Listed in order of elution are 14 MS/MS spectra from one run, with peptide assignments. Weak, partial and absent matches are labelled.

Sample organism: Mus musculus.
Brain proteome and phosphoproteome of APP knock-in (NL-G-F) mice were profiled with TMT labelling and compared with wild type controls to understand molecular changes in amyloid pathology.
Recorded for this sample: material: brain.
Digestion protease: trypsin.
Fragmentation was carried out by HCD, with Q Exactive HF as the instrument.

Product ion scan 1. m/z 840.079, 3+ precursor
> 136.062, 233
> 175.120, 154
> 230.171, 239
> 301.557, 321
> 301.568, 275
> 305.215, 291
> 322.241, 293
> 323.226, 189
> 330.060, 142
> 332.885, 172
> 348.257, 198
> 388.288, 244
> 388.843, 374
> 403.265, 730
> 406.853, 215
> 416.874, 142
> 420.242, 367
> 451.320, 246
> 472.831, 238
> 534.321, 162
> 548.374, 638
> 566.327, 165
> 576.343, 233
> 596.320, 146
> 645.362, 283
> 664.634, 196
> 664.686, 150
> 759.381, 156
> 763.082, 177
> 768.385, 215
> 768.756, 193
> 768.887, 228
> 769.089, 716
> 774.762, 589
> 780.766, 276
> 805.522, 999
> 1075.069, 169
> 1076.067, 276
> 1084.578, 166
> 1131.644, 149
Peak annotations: 451.320 y1 | 548.374 y2 | 805.522 y4 | 403.265 y4++ | 1131.644 y7 | 566.327 y7++ | 420.242 b1 | 576.343 b2 | 645.362 b3-H3PO4 | 305.215 whole tag
Shortlist:
1. [+304.2071]-DRS[+79.9663]PHRSS[+79.9663]PNDTRPK[+304.2071] | likely, 80%
2. [+304.2071]-DRSPHRS[+79.9663]S[+79.9663]PNDTRPK[+304.2071] | long shot, 10%
3. [+304.2071]-DRS[+79.9663]PHRS[+79.9663]SPNDTRPK[+304.2071] | long shot, 10%
Too few site-determining ions to place the modification firmly.

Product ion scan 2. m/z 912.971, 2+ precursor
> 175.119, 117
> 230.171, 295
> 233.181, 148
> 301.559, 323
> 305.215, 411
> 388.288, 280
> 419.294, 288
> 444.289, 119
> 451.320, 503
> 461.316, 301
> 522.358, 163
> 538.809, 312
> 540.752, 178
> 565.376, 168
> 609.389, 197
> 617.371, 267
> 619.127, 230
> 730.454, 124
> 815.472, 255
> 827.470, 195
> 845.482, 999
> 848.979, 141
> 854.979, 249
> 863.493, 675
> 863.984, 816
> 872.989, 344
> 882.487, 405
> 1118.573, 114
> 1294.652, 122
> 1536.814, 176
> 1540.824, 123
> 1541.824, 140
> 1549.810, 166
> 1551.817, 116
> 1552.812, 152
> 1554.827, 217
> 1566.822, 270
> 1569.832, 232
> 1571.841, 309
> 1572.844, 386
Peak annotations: 451.320 y1 | 522.358 y2 | 609.389 y3 | 882.487 y6 | 461.316 b1 | 617.371 b3-H3PO4 | 730.454 b4-H3PO4 | 845.482 b5-H3PO4 | 1118.573 b8-H3PO4 | 863.984 precursor-H3PO4++ | 305.215 whole tag
Shortlist:
1. [+304.2071]-RSS[+79.9663]LDGSESAK[+304.2071] | likely, 70%
2. [+304.2071]-RS[+79.9663]SLDGSESAK[+304.2071] | long shot, 25%
Too few site-determining ions to place the modification firmly.

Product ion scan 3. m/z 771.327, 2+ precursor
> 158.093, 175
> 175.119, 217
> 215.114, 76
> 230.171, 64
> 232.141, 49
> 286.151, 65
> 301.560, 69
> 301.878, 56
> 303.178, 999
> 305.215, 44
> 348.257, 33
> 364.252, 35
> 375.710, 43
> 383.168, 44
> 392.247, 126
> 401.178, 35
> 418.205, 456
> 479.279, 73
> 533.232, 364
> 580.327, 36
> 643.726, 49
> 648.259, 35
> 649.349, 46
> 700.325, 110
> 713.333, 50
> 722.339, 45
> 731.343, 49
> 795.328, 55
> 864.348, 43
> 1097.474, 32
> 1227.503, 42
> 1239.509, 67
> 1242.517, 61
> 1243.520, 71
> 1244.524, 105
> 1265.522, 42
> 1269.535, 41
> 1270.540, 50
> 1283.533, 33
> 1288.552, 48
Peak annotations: 175.119 y1 | 232.141 y2 | 303.178 y3 | 418.205 y4 | 533.232 y5 | 648.259 y6 | 795.328 y7 | 392.247 b1 | 479.279 b2 | 580.327 b3 | 158.093 y1-NH3 | 215.114 y2-NH3 | 286.151 y3-NH3 | 401.178 y4-NH3 | 864.348 y8-H3PO4 | 649.349 b4-H3PO4 | 364.252 a1 | 722.339 precursor-H3PO4++ | 305.215 whole tag
Shortlist:
1. [+304.2071]-SSTS[+79.9663]FDDDAGR | near certain, 99%
Calculated monoisotopic mass: 1540.6367 Da

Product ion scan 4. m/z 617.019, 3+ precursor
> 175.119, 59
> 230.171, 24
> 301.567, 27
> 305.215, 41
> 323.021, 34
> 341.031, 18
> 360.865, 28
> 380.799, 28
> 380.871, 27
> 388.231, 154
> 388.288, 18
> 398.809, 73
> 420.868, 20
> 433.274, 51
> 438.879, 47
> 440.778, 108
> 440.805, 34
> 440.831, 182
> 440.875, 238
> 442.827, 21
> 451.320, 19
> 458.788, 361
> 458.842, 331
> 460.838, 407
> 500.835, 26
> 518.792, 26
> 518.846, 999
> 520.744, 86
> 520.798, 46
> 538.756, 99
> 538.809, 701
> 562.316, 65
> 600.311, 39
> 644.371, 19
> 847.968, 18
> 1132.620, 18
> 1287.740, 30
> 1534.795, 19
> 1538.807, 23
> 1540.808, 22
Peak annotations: 175.119 y1 | 388.231 y3 | 600.311 y5 | 1287.740 y9 | 644.371 y9++ | 433.274 b1 | 562.316 b2 | 305.215 whole tag
Shortlist:
1. [+304.2071]-QEPASK[+304.2071]PDVNR | very likely, 90%
Calculated monoisotopic mass: 1848.0351 Da

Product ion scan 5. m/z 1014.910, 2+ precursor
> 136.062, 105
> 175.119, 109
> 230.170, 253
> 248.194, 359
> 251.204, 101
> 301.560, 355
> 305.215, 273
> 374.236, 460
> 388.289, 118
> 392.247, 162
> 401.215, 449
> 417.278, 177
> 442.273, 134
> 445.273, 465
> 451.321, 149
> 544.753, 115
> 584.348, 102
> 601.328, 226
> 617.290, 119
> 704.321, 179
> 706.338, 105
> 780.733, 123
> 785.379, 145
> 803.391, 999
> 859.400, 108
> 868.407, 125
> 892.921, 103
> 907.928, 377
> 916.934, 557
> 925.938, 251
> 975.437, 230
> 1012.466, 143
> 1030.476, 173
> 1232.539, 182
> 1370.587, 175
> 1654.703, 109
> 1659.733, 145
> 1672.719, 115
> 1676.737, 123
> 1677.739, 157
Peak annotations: 401.215 y3 | 617.290 y5 | 704.321 y6 | 803.391 y7 | 975.437 y9 | 1232.539 y12 | 785.379 y7-H2O | 445.273 b2-H3PO4 | 305.215 whole tag
Shortlist:
1. [+304.2071]-S[+79.9663]ASS[+79.9663]GAEGDVSSEREP | toss-up, 60%
2. [+304.2071]-SAS[+79.9663]S[+79.9663]GAEGDVSSEREP | long shot, 15%
3. [+304.2071]-S[+79.9663]AS[+79.9663]SGAEGDVSSEREP | long shot, 10%
Too few site-determining ions to place the modification firmly.

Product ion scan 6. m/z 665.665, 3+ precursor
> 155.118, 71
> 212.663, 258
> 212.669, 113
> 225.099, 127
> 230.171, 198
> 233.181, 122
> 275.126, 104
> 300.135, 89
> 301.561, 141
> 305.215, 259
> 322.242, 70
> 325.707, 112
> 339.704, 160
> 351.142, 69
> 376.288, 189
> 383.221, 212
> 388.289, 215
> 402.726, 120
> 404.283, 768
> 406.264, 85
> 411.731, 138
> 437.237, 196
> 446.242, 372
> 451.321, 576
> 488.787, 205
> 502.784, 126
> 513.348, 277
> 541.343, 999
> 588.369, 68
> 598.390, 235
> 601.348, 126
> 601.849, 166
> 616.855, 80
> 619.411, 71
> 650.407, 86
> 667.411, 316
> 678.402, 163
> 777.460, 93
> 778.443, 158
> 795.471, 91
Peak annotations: 451.321 y1 | 598.390 y2 | 404.283 b1 | 541.343 b2 | 678.402 b3 | 339.704 b3++ | 383.221 b4++ | 411.731 b5++ | 667.411 y3-H3PO4 | 795.471 y4-H3PO4 | 402.726 b5-H2O++ | 446.242 b6-H3PO4++ | 502.784 b7-H3PO4++ | 376.288 a1 | 513.348 a2 | 650.407 a3 | 225.099 HS internal | 275.126 HH internal | 305.215 whole tag
Shortlist:
1. [+304.2071]-VHHSGS[+79.9663]IQS[+79.9663]FK[+304.2071] | near certain, 98%
Calculated monoisotopic mass: 1993.9673 Da

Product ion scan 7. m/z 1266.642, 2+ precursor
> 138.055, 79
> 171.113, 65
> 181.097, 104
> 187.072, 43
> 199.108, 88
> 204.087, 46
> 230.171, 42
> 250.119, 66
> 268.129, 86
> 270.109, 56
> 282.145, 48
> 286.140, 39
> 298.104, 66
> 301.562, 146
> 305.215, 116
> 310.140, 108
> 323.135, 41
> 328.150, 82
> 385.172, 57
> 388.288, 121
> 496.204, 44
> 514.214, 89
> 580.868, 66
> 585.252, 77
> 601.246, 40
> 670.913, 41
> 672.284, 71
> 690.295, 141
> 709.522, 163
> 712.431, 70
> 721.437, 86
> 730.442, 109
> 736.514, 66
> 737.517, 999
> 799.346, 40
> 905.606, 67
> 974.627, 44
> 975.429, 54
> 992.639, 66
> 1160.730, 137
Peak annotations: 690.295 y7 | 975.429 y10 | 737.517 b1 | 905.606 b3 | 992.639 b4 | 672.284 y7-H2O | 974.627 b4-H2O | 1160.730 b6-H3PO4 | 730.442 b9-H3PO4++ | 709.522 a1 | 171.113 PT-CO internal | 181.097 PT-H2O internal | 187.072 EG internal | 199.108 PT internal | 268.129 PTS-H2O internal | 286.140 PTS internal | 310.140 PTE-H2O internal | 328.150 PTE internal | 385.172 PTEG internal | 514.214 PTEGE internal | 585.252 PTEGEA internal | 305.215 whole tag
Shortlist:
1. [+304.2071]-K[+304.2071]PASVS[+79.9663]PTTPTSPTEGEAS | very likely, 85%
Calculated monoisotopic mass: 2531.2653 Da

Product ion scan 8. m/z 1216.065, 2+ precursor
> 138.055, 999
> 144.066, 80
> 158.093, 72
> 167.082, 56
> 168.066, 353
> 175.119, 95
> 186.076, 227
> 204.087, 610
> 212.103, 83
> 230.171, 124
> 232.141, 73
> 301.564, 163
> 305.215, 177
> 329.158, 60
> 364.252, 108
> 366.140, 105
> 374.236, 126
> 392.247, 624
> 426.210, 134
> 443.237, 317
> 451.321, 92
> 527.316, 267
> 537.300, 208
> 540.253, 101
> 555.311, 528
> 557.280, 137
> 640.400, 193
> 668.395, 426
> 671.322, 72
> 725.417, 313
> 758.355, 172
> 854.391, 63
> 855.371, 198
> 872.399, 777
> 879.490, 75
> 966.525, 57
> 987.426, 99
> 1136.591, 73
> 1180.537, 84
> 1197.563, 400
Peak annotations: 175.119 y1 | 232.141 y2 | 443.237 y4 | 557.280 y5 | 671.322 y6 | 758.355 y7 | 872.399 y8 | 987.426 y9 | 1197.563 y11 | 392.247 b1 | 555.311 b2 | 668.395 b3 | 725.417 b4 | 879.490 b6 | 966.525 b7 | 158.093 y1-NH3 | 329.158 y3-NH3 | 426.210 y4-NH3 | 540.253 y5-NH3 | 854.391 y8-H2O | 855.371 y8-NH3 | 1180.537 y11-NH3 | 537.300 b2-H2O | 1136.591 b9-H3PO4 | 364.252 a1 | 527.316 a2 | 640.400 a3 | 212.103 NP internal | 305.215 whole tag
Shortlist:
1. [+304.2071]-SYLGPGSTS[+79.9663]PLDNSNNPNGR | very likely, 85%
2. [+304.2071]-SYLGPGST[+79.9663]SPLDNSNNPNGR | long shot, 10%
Too few site-determining ions to place the modification firmly.
Calculated monoisotopic mass: 2430.1137 Da

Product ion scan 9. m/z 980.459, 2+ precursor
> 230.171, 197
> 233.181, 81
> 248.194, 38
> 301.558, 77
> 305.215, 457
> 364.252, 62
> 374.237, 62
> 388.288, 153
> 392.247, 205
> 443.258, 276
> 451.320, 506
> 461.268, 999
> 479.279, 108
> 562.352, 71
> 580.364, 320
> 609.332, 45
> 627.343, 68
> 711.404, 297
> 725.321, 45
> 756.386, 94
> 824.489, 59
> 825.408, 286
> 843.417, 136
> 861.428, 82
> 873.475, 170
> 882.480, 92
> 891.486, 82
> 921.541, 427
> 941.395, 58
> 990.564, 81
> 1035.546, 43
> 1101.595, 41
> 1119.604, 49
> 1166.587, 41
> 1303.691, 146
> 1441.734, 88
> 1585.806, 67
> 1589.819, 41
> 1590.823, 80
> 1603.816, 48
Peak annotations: 451.320 y1 | 580.364 y2 | 711.404 y3 | 824.489 y4 | 921.541 y5 | 392.247 b1 | 562.352 y2-H2O | 990.564 y6-H3PO4 | 1119.604 y7-H3PO4 | 1303.691 y9-H3PO4 | 725.321 b4-H2O | 941.395 b6-H3PO4 | 364.252 a1 | 305.215 whole tag
Shortlist:
1. [+304.2071]-SS[+79.9663]PSES[+79.9663]PLMEK[+304.2071] | likely, 80%
2. [+304.2071]-SSPS[+79.9663]ES[+79.9663]PLMEK[+304.2071] | long shot, 10%
3. [+304.2071]-SS[+79.9663]PS[+79.9663]ESPLMEK[+304.2071] | long shot, 10%
Too few site-determining ions to place the modification firmly.

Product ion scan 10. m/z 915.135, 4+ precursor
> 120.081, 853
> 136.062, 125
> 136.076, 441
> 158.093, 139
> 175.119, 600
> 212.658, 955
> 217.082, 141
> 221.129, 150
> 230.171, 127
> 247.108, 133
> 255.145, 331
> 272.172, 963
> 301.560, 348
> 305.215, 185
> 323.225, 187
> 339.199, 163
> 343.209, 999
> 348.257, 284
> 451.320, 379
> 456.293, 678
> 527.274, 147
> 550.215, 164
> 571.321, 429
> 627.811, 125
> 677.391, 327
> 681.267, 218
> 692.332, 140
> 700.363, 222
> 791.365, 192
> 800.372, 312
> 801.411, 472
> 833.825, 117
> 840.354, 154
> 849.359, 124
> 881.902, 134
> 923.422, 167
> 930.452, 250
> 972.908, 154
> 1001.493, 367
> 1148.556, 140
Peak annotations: 175.119 y1 | 272.172 y2 | 343.209 y3 | 456.293 y4 | 571.321 y5 | 700.363 y6 | 801.411 y7 | 930.452 y8 | 1001.493 y9 | 1148.556 y10 | 677.391 b3 | 339.199 b3++ | 833.825 b11++ | 158.093 y1-NH3 | 255.145 y2-NH3 | 791.365 y14-NH3++ | 849.359 b12-H3PO4++ | 217.082 TD internal | 120.081 imm. F | 136.076 imm. Y | 305.215 whole tag
Shortlist:
1. [+304.2071]-RTDS[+79.9663]THS[+79.9663]SNESEYTFSSEFAETEDIAPR | long shot, 10%
2. [+304.2071]-RTDS[+79.9663]THSS[+79.9663]NESEYTFSSEFAETEDIAPR | long shot, 10%
3. [+304.2071]-RTDST[+79.9663]HS[+79.9663]SNESEYTFSSEFAETEDIAPR | long shot, 10%
4. [+304.2071]-RTDST[+79.9663]HSS[+79.9663]NESEYTFSSEFAETEDIAPR | long shot, 10%
Too few site-determining ions to place the modification firmly.

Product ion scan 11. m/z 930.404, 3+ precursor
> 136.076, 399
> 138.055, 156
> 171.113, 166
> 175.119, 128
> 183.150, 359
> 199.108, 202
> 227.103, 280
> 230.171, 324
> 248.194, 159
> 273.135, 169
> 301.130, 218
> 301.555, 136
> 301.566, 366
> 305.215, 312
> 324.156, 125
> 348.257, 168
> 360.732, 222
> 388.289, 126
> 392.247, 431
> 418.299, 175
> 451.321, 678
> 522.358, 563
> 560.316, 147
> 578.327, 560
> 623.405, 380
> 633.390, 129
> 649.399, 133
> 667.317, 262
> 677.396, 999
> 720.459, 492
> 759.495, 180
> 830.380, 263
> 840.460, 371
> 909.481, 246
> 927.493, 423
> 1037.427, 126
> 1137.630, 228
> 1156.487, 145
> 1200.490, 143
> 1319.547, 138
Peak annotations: 392.247 b1 | 578.327 b2 | 677.396 b3 | 840.460 b4 | 927.493 b5 | 1137.630 b7 | 560.316 b2-H2O | 909.481 b5-H2O | 649.399 a3 | 136.076 imm. Y | 305.215 whole tag
Shortlist:
1. [+304.2071]-SWVYSPLHY[+79.9663]SARPASDGES[+79.9663]DT | long shot, 20%
2. [+304.2071]-SWVYSPLHYS[+79.9663]ARPASDGES[+79.9663]DT | long shot, 20%
3. [+304.2071]-SWVYSPLHY[+79.9663]SARPAS[+79.9663]DGESDT | long shot, 15%
4. [+304.2071]-SWVYSPLHY[+79.9663]S[+79.9663]ARPASDGESDT | long shot, 15%
Too few site-determining ions to place the modification firmly.

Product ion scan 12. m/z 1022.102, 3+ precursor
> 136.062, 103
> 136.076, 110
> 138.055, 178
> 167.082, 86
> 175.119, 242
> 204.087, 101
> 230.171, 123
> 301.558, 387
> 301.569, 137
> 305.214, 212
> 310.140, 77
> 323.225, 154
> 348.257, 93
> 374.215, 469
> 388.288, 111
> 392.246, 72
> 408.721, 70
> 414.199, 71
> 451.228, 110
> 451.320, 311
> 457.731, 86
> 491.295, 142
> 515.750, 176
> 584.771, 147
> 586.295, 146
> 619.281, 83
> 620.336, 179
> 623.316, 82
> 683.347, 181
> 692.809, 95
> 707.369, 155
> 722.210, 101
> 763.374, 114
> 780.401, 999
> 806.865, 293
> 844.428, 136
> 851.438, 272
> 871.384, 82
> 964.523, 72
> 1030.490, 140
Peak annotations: 175.119 y1 | 374.215 y3 | 586.295 y5 | 683.347 y6 | 780.401 y7 | 851.438 y8 | 964.523 y9 | 491.295 b1 | 620.336 b2 | 707.369 b3 | 844.428 b4 | 451.228 b5++ | 1030.490 b6 | 515.750 b6++ | 763.374 y7-NH3 | 310.140 PPD internal | 136.076 imm. Y | 305.214 whole tag
Shortlist:
1. [+304.2071]-WESHGESSS[+79.9663]ELDEY[+79.9663]LAPPPDAQR | long shot, 20%
2. [+304.2071]-WESHGESS[+79.9663]S[+79.9663]ELDEYLAPPPDAQR | long shot, 20%
3. [+304.2071]-WESHGESS[+79.9663]SELDEY[+79.9663]LAPPPDAQR | long shot, 20%
4. [+304.2071]-WESHGES[+79.9663]SS[+79.9663]ELDEYLAPPPDAQR | long shot, 15%
Too few site-determining ions to place the modification firmly.

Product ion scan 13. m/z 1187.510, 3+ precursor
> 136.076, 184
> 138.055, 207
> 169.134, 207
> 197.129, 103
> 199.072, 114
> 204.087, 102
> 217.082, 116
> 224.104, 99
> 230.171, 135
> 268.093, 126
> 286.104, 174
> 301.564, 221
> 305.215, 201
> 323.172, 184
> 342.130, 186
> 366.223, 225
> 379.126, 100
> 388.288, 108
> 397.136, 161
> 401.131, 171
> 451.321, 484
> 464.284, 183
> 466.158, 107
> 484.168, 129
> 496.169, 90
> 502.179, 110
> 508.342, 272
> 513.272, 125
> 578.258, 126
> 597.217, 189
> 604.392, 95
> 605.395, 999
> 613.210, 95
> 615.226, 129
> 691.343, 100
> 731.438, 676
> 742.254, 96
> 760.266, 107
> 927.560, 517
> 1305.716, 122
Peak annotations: 451.321 y1 | 508.342 y2 | 605.395 y3 | 513.272 y7++ | 731.438 y5-H3PO4 | 366.223 y5-H3PO4++ | 927.560 y7-H3PO4 | 464.284 y7-H3PO4++ | 1305.716 y11-H3PO4 | 615.226 b6-H3PO4 | 169.134 PV-CO internal | 197.129 PV internal | 199.072 SE-H2O internal | 217.082 SE internal | 342.130 PED internal | 578.258 PEDVH internal | 691.343 PEDVHL internal | 136.076 imm. Y | 305.215 whole tag
Shortlist:
1. [+42.0106]-ASES[+79.9663]DTEEFYDAPEDVHLGTGYPVGS[+79.9663]PGK[+304.2071] | toss-up, 40%
2. [+42.0106]-AS[+79.9663]ESDTEEFYDAPEDVHLGTGYPVGS[+79.9663]PGK[+304.2071] | long shot, 25%
3. [+42.0106]-ASESDT[+79.9663]EEFYDAPEDVHLGTGYPVGS[+79.9663]PGK[+304.2071] | long shot, 15%
4. [+42.0106]-ASESDTEEFY[+79.9663]DAPEDVHLGTGYPVGS[+79.9663]PGK[+304.2071] | long shot, 5%
Too few site-determining ions to place the modification firmly.

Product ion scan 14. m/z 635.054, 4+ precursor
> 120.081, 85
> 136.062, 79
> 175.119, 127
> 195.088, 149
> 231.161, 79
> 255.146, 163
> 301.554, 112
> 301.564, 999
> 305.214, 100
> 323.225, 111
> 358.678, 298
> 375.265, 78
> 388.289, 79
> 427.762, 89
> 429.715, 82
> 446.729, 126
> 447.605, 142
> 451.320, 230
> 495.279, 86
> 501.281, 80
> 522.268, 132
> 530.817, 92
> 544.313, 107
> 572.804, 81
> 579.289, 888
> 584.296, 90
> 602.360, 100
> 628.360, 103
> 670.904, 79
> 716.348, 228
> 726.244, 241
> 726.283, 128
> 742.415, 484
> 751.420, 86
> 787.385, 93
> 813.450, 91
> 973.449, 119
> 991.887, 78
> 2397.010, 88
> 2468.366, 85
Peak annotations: 175.119 y1 | 522.268 y4 | 579.289 y5 | 716.348 y6 | 358.678 y6++ | 787.385 y7 | 429.715 y8++ | 973.449 y9 | 231.161 b1++ | 255.146 y2-NH3 | 544.313 b7-H3PO4++ | 584.296 b7-H2O++ | 305.214 whole tag
Shortlist:
1. [+304.2071]-RISQTS[+79.9663]QVS[+79.9663]IDAAHGYSPR | long shot, 25%
2. [+304.2071]-RIS[+79.9663]QTSQVS[+79.9663]IDAAHGYSPR | long shot, 20%
3. [+304.2071]-RISQT[+79.9663]SQVS[+79.9663]IDAAHGYSPR | long shot, 15%
4. [+304.2071]-RIS[+79.9663]QTS[+79.9663]QVSIDAAHGYSPR | long shot, 15%
Too few site-determining ions to place the modification firmly.